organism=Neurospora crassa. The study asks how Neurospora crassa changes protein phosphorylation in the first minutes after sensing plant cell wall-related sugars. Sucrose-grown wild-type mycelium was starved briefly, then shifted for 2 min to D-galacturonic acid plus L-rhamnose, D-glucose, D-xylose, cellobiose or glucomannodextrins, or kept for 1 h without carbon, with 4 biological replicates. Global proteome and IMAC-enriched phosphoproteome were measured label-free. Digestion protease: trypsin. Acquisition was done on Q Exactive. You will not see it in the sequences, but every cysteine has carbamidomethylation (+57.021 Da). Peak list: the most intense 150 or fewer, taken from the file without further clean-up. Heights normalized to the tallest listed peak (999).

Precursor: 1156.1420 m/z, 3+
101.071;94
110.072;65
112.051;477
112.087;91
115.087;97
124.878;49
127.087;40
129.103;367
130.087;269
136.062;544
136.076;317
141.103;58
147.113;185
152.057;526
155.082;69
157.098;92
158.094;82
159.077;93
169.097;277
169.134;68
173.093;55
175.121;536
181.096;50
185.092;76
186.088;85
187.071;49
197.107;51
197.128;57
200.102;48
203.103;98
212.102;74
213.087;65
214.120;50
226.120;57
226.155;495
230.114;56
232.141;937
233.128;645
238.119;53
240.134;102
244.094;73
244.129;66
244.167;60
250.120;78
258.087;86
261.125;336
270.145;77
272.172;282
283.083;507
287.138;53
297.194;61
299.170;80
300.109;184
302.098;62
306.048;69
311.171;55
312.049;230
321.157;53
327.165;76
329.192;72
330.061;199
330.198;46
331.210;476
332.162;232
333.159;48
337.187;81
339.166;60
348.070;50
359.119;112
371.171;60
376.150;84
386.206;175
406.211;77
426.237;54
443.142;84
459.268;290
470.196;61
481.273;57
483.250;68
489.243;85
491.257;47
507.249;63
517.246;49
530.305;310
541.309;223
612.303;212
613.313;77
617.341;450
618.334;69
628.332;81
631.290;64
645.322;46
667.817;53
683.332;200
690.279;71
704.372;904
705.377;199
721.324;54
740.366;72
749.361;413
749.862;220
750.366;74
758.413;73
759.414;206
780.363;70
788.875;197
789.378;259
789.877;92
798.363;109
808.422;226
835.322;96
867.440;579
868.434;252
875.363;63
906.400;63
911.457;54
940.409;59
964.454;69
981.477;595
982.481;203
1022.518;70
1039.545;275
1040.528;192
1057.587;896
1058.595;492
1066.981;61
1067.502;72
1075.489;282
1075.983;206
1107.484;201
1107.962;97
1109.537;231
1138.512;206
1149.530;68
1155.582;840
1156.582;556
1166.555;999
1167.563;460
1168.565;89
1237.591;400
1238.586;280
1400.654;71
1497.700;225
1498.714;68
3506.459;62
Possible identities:
1) TTPKAEGEADS[+79.9663]EEDAGGEDPYAGQNYSSAQVGR: likely
2) TT[+79.9663]PKAEGEADSEEDAGGEDPYAGQNYSSAQVGR: unlikely
Positional isomers that this scan does not fully resolve.
Source protein: Heat-shock transcription factor-1 (hsf-1, Q7SBY0)
Protein positions: 266-298
Annotation (best match): 101.071: Imm-Q | 112.087: Imm-R-NH3 | 136.076: Imm-Y | 158.094: y1-NH3 | 175.121: y1 | 185.092: b2-H2O | 186.088: internal AGG | 203.103: b2 | 232.141: y2 | 244.094: internal DAG | 287.138: internal SAQ | 297.194: internal PKA | 299.170: internal AQV | 302.098: internal GED | 331.210: y3 | 332.162: internal PYA | 359.119: internal GGED | 371.171: internal AGQN | 376.150: internal DPY | 386.206: internal KAEG | 426.237: internal PKAE | 459.268: y4 | 481.273: b5-H2O | 530.305: y5 | 612.303: internal PKAEGE | 617.341: y6 | 628.332: b6 | 704.372: y7 | 705.377: y7 13C | 749.361: y14 2+ | 749.862: y14 2+ 13C | 750.366: y14 2+ 13C2 | 798.363: y15-NH3 2+ | 867.440: y8 | 964.454: y9-NH3 | 981.477: y9 | 982.481: y9 13C | 1109.537: y10 | 1149.530: y11-NH3 | 1166.555: y11 | 1167.563: y11 13C | 1168.565: y11 13C2 | 1237.591: y12 | 1238.586: y12 13C | 1400.654: y13 | 1497.700: y14 | 1498.714: y14 13C